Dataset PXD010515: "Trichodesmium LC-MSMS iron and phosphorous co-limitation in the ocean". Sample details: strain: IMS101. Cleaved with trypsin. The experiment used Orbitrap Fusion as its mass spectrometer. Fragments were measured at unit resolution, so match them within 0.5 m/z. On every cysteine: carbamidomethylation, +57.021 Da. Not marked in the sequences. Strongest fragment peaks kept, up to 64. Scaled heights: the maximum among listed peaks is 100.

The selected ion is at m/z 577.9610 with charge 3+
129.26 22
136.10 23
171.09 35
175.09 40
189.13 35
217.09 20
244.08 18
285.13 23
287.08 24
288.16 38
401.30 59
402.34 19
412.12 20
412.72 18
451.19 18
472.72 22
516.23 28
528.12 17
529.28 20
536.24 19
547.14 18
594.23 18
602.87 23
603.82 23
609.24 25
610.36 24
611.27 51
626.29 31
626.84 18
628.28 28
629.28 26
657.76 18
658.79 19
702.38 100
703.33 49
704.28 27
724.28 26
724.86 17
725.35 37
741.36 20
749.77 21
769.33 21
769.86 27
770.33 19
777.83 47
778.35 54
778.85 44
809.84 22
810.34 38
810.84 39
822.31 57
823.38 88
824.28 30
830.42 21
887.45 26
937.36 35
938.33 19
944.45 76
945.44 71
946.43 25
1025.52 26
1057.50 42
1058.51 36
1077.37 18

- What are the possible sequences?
  - LGNDQM(+15.99)LGGKGEDILR (prob. 99%)

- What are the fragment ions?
  171.09 = b2, 175.09 = y1, 285.13 = b3, 288.16 = y2, 401.30 = y3, 402.34 = y3 isotope, 472.72 = y9 2+, 516.23 = y4 or b10 2+, 528.12 = b5, 529.28 = y10 2+, 602.87 = y11 2+, 609.24 = b12 2+, 628.28 = y5-NH3, 702.38 = y6, 703.33 = y6 isotope, 724.28 = y13 2+, 810.34 = y15 2+, 830.42 = y7, 887.45 = y8, 944.45 = y9, 1057.50 = y10, 1058.51 = y10 isotope

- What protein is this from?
  Hemolysin-type calcium-binding region (Tery_3467, Q10YW6), residues 1025 to 1040.

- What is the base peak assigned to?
  mz=702.38; ion=y6; description=the last 6 residues (GEDILR), charge 1+

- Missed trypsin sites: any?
  1 (after K10).

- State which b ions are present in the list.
  b2, b3, b5 and b12.